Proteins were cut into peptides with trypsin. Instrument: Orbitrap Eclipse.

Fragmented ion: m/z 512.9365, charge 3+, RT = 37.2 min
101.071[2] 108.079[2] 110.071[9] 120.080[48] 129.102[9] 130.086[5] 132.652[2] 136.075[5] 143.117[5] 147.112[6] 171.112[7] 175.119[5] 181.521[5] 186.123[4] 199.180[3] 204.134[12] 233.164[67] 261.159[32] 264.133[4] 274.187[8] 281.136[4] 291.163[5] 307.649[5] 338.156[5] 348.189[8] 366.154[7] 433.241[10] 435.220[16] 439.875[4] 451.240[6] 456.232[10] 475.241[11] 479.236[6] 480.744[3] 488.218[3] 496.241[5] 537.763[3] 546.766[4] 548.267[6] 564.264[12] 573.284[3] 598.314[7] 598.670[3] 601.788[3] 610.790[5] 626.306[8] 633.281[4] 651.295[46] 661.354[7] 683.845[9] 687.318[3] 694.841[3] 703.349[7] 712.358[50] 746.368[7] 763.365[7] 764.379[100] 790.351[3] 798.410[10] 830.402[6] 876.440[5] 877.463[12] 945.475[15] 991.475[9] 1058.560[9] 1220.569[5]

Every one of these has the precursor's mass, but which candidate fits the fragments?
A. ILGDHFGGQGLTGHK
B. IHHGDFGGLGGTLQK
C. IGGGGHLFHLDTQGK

Option C. Matched b and y ions stand at 2 for A, 4 for B and 14 for C.

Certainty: very high, 99%
Annotated peaks:
ion	m/z
imm. Q	101.071
imm. H	110.071
imm. F	120.080
y1-H2O	129.102
y1-NH3	130.086
a2	143.117
y1	147.112
b2	171.112
y2-H2O	186.123
y2	204.134
y4	433.241
a6	451.240
y13+++	456.232
y14+++	475.241
b6	479.236
y5	548.267
y10++	598.314
y6	661.354
y13++	683.845
y14-H2O++	703.349
y14++	712.358
y7	798.410
b9	876.440
y8	945.475
y9	1058.560